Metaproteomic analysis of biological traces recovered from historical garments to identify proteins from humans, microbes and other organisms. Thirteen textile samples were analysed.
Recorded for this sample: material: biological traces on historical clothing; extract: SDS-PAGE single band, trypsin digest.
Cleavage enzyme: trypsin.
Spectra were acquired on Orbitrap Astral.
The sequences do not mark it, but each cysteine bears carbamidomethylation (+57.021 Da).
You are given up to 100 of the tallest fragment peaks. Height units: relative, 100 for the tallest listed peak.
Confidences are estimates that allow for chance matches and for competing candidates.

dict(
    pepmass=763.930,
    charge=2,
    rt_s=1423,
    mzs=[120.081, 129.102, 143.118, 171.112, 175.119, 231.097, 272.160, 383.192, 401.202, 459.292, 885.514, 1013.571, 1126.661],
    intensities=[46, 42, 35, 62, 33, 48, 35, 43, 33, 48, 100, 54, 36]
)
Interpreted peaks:
459.29: y4
885.51: y8
1013.57: y9
1126.66: y10
171.11: b2
272.16: b3
401.20: b4
129.10: y1-H2O
383.19: b4-H2O
143.12: a2
231.10: internal-TE
Putative peptide: AVTELQGQLQAQLK (highly likely, 90%)
Modifications: none
Calculated monoisotopic mass: 1525.8464 Da
Share of listed intensity explained: 87%
Backbone bonds with an ion: 6 of 13
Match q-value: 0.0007
Precursor neutral mass: 1525.845 Da